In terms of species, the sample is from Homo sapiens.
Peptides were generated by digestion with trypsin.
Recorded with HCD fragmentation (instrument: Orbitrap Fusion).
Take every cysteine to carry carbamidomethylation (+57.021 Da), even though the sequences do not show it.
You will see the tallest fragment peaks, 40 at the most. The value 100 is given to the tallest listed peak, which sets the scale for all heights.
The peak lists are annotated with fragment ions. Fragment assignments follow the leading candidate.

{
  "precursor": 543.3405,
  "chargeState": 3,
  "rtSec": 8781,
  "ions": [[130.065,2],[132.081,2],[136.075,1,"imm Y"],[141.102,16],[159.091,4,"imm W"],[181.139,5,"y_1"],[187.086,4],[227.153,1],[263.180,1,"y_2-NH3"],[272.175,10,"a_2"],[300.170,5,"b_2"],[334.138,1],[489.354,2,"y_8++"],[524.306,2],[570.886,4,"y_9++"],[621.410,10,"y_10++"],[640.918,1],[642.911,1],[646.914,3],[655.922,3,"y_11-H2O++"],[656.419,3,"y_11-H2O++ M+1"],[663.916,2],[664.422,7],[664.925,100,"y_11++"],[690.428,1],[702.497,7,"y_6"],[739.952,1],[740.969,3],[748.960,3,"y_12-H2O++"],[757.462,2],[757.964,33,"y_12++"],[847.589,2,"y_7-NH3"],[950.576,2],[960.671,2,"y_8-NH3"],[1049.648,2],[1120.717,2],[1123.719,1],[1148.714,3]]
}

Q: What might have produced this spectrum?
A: LWSTYLR[Label:13C(6)]PLLVVR[Label:13C(6)] (confidence 99%)

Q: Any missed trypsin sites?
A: None.

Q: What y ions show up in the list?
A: y1, y6, y8, y9, y10, y11 and y12.

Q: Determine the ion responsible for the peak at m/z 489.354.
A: m/z 489.354, ion y_8++, the last 8 residues (LRPLLVVR), charge 2+.

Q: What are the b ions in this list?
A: b2.